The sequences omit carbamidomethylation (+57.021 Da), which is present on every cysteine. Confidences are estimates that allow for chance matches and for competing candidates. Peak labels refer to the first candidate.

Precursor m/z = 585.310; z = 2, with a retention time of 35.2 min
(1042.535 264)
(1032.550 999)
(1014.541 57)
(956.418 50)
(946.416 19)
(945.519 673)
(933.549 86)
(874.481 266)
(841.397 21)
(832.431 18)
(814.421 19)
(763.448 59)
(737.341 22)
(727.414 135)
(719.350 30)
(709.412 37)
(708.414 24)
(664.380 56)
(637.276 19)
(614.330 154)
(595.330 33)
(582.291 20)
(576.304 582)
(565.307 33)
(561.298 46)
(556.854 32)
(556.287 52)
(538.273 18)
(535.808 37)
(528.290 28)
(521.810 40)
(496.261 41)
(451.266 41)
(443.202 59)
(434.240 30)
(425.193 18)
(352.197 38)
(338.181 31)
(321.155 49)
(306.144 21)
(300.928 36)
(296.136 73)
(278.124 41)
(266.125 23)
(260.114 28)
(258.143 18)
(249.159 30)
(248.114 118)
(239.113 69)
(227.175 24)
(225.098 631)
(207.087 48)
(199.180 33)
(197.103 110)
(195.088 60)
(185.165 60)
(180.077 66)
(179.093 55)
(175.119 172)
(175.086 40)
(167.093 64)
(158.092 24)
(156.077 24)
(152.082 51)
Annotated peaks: y8 1032.55; y7 945.52; b2 225.10; prec-H2O²⁺ 576.30; y6 874.48; y1 175.12; y4 614.33; y5 727.41; a2 197.10; b3 296.14; b4 443.20; y8-H2O 1014.54; b5 556.29; y2-NH3 321.16; b2-H2O 207.09; y3 451.27; b3-H2O 278.12; y2 338.18; b6 719.35; y3-NH3 434.24; a5 528.29; y1-NH3 158.09; int(SAF) 306.14; b7-H2O 814.42; b4-H2O 425.19; b7 832.43; b5-H2O 538.27
Sequences that fit:
  HSAFIYLYR (confidence 0.99)
Mods: none; Elemental formula: C57H80N14O13; Theoretical neutral mass: 1168.6029 Da; Bond coverage: 8 of 8; Neutral mass: 1168.605 Da; Order not fixed by the main ion series: none

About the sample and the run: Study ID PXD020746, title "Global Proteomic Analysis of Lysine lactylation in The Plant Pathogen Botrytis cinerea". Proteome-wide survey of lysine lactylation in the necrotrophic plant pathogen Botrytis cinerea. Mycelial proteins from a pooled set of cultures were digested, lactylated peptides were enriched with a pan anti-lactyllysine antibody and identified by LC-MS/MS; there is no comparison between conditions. Experimental condition: organism: Botrytis cinerea; strain: B05.10; material: mycelium; genotype: wild type; medium: YEPD; extract: anti-lactyllysine enriched tryptic peptides. The protease used was trypsin. Fragmentation: HCD; instrument: Q Exactive HF.